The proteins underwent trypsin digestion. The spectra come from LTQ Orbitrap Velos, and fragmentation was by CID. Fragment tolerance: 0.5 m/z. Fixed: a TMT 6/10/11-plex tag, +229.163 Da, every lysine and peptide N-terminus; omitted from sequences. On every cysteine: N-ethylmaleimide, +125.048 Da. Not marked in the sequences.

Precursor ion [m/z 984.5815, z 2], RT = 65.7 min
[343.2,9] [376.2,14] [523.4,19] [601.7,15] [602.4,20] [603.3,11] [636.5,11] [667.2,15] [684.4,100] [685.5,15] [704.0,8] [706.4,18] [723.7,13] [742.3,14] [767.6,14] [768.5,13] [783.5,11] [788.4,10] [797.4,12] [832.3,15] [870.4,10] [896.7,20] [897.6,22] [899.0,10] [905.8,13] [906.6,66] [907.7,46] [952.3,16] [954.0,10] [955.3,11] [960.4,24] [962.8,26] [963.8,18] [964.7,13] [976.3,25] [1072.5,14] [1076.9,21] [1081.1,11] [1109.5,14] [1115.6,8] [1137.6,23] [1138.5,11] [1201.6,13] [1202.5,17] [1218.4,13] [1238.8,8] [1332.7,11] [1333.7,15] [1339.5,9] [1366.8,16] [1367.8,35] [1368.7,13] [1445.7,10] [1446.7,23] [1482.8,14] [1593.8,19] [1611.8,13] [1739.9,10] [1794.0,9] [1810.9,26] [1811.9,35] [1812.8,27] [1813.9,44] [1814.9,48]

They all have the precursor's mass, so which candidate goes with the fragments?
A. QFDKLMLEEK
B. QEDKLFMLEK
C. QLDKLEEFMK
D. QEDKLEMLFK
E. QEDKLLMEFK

The answer is D. Counting the matched b and y ions gives 2 for A, 7 for B, 3 for C, 16 for D and 11 for E.

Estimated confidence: 0.99
Fragment ions: 376.2: y1, 523.4: y2, 636.5: y3, 767.6: y4, 896.7: y5, 1366.8: y7, 684.4: y7²⁺, 602.4: b3, 1072.5: b5, 1201.6: b6, 1332.7: b7, 1445.7: b8, 723.7: b8²⁺